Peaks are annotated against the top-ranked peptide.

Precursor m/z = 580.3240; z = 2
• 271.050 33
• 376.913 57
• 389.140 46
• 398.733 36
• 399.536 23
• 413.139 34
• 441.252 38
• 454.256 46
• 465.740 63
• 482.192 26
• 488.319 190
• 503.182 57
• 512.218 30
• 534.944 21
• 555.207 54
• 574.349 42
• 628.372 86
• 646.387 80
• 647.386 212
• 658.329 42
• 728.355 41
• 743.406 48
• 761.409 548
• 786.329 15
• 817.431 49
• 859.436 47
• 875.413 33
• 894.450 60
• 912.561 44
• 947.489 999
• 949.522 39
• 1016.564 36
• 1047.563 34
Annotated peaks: y(8)-NH3(2+) (465.74) | y(4) (488.32) | y(6)-H2O (628.37) | y(6) (646.39) | y(7)-H2O (743.41) | y(7) (761.41) | y(8) (947.49)
First choice: IVWDSASLLR [fairly high, 90%]
Mods: none; Calculated mass: 1158.6397 Da; Bonds covered: 4 of 9; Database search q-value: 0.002; Precursor neutral mass: 1158.633 Da; Residues the ladder does not order: I1-V2, S5-A6, S7-R10

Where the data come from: The enzyme used for digestion was trypsin.